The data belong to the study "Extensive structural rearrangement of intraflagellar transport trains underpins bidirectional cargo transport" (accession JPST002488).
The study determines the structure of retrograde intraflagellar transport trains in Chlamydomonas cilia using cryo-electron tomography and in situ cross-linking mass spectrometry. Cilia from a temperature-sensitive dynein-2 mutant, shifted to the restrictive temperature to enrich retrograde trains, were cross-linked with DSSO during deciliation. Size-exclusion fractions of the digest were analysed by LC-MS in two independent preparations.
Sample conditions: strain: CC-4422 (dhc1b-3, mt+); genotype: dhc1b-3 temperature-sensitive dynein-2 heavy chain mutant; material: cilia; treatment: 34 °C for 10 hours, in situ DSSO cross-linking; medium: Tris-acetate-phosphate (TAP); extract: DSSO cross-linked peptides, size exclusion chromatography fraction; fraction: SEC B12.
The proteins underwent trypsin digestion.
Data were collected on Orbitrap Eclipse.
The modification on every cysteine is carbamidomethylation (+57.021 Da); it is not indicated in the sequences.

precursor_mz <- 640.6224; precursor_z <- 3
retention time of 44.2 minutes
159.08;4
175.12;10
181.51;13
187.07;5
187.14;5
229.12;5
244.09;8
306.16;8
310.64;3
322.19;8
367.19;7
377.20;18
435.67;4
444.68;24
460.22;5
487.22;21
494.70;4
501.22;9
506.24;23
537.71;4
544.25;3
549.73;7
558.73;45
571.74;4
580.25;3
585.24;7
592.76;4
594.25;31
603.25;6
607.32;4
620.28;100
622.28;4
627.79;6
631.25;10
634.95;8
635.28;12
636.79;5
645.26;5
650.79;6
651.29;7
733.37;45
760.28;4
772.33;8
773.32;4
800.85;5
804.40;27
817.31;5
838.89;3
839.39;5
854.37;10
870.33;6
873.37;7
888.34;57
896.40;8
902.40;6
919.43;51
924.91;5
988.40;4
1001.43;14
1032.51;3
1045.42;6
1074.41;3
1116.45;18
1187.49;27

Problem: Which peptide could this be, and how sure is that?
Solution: AGDGSRNDDIDALNEAMR
Est. probability: 0.99

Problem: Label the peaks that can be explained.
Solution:
- internal DA-CO, 159.08
- y1, 175.12
- internal DA, 187.07
- internal DI, 229.12
- b3, 244.09
- y2, 306.16
- y5++, 310.64
- y6++, 367.19
- y3, 377.20
- b9-H2O++, 435.67
- b9++, 444.68
- y8++, 460.22
- b10++, 501.22
- y4, 506.24
- b6, 544.25
- b11-H2O++, 549.73
- b11++, 558.73
- b12-H2O++, 585.24
- b12++, 594.25
- y5-NH3, 603.25
- y5, 620.28
- precursor-NH3+++, 634.95
- precursor-NH3+++ 13C, 635.28
- b13++, 650.79
- b13++ 13C, 651.29
- y6, 733.37
- b15++, 772.33
- b8, 773.32
- y7, 804.40
- y15++, 838.89
- y15++ 13C, 839.39
- b9-H2O, 870.33
- b17++, 873.37
- b9, 888.34
- y16++, 896.40
- y8-NH3, 902.40
- y8, 919.43
- y17++, 924.91
- b10, 1001.43
- y9, 1032.51
- b11, 1116.45
- b12, 1187.49